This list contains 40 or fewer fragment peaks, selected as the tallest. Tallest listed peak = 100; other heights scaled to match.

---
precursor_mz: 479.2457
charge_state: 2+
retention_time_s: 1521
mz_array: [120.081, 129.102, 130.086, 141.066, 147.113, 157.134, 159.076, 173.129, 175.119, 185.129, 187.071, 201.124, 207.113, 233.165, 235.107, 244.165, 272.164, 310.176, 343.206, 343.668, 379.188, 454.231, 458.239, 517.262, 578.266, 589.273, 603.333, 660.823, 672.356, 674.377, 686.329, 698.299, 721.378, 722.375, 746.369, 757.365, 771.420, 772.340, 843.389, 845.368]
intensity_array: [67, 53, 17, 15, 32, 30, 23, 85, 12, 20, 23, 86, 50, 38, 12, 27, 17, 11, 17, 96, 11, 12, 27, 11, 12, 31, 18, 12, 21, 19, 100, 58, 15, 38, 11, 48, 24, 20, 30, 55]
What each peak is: internal LA-CO = 157.134; internal DA-CO = 159.076; a2 = 173.129; y1 = 175.119; internal LA = 185.129; internal DA = 187.071; b2 = 201.124; a3 = 244.165; b3 = 272.164; y3 = 343.206; y6++ = 343.668; y7++ = 379.188; y4 = 458.239; y5 = 589.273; b7 = 686.329; y7 = 757.365
Putative peptide: SLAPMDAPR - very high
Modified residues: none; Calculated mass: 956.4750 Da; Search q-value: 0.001; Order not fixed by the main ion series: S1-L2

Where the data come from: The sample was taken from Mus musculus. Enzyme used for proteolysis: trypsin. Run on Orbitrap Exploris 480, fragmented with HCD.